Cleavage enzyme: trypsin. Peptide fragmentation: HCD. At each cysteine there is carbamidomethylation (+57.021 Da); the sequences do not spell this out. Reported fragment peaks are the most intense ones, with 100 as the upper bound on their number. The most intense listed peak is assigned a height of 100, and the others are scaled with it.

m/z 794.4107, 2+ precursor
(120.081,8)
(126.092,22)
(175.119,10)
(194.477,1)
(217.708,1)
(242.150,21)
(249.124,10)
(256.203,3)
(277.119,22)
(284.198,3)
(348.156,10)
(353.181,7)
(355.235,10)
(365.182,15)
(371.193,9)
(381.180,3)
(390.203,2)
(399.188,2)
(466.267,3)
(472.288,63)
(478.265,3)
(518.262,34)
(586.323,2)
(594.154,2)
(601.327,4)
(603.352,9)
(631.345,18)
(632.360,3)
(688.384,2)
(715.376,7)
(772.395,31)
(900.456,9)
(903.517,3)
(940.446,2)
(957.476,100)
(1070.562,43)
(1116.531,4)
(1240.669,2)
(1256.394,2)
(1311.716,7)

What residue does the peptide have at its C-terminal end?
That is arginine (R).

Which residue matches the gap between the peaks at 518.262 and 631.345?
The residue matching the gap of 113.083 is leucine or isoleucine (L/I), residue mass 113.084.

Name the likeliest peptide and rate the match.
FEAK(+42.01)IGQGNEPSIR
P(correct): 99%

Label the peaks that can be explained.
* 120.081 = imm F
* 126.092 = imm K(ac)-NH3
* 175.119 = y1
* 242.150 = int(AK(+42.01))
* 249.124 = a2
* 256.203 = int(K(+42.01)I-CO)
* 277.119 = b2
* 284.198 = int(K(+42.01)I)
* 348.156 = b3
* 353.181 = int(EAK(+42.01)-H2O)
* 355.235 = int(AK(+42.01)I)
* 371.193 = int(EAK(+42.01))
* 472.288 = y4
* 518.262 = b4
* 601.327 = y5
* 603.352 = a5
* 631.345 = b5
* 715.376 = y6
* 772.395 = y7
* 900.456 = y8
* 940.446 = y9-NH3
* 957.476 = y9
* 1070.562 = y10
* 1116.531 = b10
* 1240.669 = y11

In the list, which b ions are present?
b2, b3, b4, b5 and b10.

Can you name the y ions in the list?
y1, y4, y5, y6, y7, y8, y9, y10 and y11.